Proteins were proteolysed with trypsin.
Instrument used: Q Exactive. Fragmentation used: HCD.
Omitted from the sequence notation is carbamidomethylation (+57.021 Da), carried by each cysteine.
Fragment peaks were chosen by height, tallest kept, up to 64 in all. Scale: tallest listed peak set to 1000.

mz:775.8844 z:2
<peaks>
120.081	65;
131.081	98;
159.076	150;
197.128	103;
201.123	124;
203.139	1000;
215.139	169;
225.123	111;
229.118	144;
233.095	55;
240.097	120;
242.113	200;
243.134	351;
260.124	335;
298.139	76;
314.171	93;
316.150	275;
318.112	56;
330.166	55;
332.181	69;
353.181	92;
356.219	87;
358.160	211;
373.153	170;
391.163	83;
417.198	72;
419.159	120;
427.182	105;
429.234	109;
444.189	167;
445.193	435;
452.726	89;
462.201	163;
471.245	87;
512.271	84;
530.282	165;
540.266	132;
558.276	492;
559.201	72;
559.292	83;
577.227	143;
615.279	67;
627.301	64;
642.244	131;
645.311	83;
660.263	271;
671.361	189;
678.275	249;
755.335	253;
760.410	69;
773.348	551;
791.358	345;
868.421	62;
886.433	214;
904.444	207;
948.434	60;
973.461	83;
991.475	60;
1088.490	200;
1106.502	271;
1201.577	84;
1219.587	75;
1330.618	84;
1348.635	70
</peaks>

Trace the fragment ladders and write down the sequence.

The precursor's neutral mass is 1549.754 Da, given m/z 775.8844 and charge 2+.

y ladder, read from the C-terminal end, beginning with water plus a proton (19.018):
y2 203.139: +184.121 = a gap (could be A + L/I, in either order)
y3 332.181: +129.042 = E
y? 760.410: +428.229 = an open gap
MH+ minus the last y ion: 790.35 = an open gap

b ions, from the N-terminus, starting at a proton (1.007):
b2 159.076: +158.069 = a gap (could be A + S, or G + T, in either order)
b3 260.124: +101.048 = T
b4 391.163: +131.039 = M
b5 462.201: +71.038 = A
b6 577.227: +115.026 = D
b7 678.275: +101.048 = T
b8 791.358: +113.083 = L/I
b9 904.444: +113.086 = L/I
b10 991.475: +87.031 = S
b11 1106.502: +115.027 = D
b12 1219.587: +113.085 = L/I
b13 1348.635: +129.048 = E
Interval from the last b ion to the full peptide (MH+ less H2O): 184.12 = a gap (could be A + L/I, in either order)

That gives <158.069>TMADTLLSDLE<184.121>; these steps do not settle the rest. Leu and Ile weigh the same, so both are written L.

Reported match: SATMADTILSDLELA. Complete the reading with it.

- SA: calculated 158.069, observed 158.069
- LA: calculated 184.121, observed 184.121
The peptide's calculated mass is 1549.755 Da.

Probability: 0.99
Assignments: 131.081 is a2, 159.076 is b2, 197.128 is internal TI-H2O, 201.123 is internal LS, 203.139 is y2, 215.139 is internal TI, 225.123 is internal LE-H2O, 229.118 is internal DL, 233.095 is internal TM, 242.113 is b3-H2O, 243.134 is internal LE, 260.124 is b3, 298.139 is internal LSD-H2O, 314.171 is y3-H2O, 316.150 is internal LSD, 318.112 is internal MAD, 330.166 is internal DTI, 332.181 is y3, 356.219 is internal LEL, 358.160 is internal DLE, 373.153 is b4-H2O, 391.163 is b4, 419.159 is internal TMAD, 429.234 is internal ILSD, 444.189 is b5-H2O, 445.193 is internal SDLE, 462.201 is b5, 471.245 is internal DLEL, 577.227 is b6, 660.263 is b7-H2O, 678.275 is b7, 760.410 is y7, 773.348 is b8-H2O, 791.358 is b8, 886.433 is b9-H2O, 904.444 is b9, 973.461 is b10-H2O, 991.475 is b10, 1088.490 is b11-H2O, 1106.502 is b11, 1201.577 is b12-H2O, 1219.587 is b12, 1330.618 is b13-H2O, 1348.635 is b13